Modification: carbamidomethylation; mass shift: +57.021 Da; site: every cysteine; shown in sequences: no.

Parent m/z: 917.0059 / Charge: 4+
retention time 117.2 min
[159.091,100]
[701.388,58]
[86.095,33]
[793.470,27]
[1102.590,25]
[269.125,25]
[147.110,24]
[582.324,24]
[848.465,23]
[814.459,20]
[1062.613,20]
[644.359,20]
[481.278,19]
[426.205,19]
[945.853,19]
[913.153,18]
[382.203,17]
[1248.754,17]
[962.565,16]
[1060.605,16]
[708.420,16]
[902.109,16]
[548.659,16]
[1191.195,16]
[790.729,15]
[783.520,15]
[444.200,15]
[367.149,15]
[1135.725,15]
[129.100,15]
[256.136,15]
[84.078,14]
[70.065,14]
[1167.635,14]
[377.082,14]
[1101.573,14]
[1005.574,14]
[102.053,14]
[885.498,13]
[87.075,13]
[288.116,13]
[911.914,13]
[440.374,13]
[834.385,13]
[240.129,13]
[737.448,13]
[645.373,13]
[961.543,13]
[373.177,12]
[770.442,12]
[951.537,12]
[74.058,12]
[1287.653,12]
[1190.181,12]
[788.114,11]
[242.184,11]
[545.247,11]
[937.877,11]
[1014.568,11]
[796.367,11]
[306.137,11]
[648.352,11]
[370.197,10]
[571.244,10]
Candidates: {"GPNLVTPQILKPDVIGPGVNILAAWSEAIGPTGLEK": "90%"}
Mass error: -8.0 ppm | Matched intensity: 41% | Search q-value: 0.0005 | Measured neutral mass: 3663.994 Da | Stretches of unproven order: G1-N3, P7-I15, G16-N20, I21-A24, S26-E27, P31-E35
Annotated peaks:
147.110 → y1
644.359 → y6
701.388 → y7
814.459 → y8
885.498 → y9
1101.573 → y11
1287.653 → y12
269.125 → b3
382.203 → b4
481.278 → b5
582.324 → b6
793.470 → b15++
1005.574 → b20++
288.116 → internal-SEA
70.065 → immonium P
74.058 → immonium T
86.095 → immonium L/I
159.091 → immonium W

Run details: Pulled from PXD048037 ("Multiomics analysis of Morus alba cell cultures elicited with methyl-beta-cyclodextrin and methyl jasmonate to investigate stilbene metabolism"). The sample was obtained from Morus alba. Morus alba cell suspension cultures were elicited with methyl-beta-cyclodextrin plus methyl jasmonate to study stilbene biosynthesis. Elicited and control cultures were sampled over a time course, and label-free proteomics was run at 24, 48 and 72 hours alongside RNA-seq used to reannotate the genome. Sample details: material: suspension culture cells; extract: total protein, phenol extraction, tryptic digest; time: 24 h. Cleavage enzyme: trypsin. Acquired on 6550 iFunnel Q-TOF LC/MS with CID.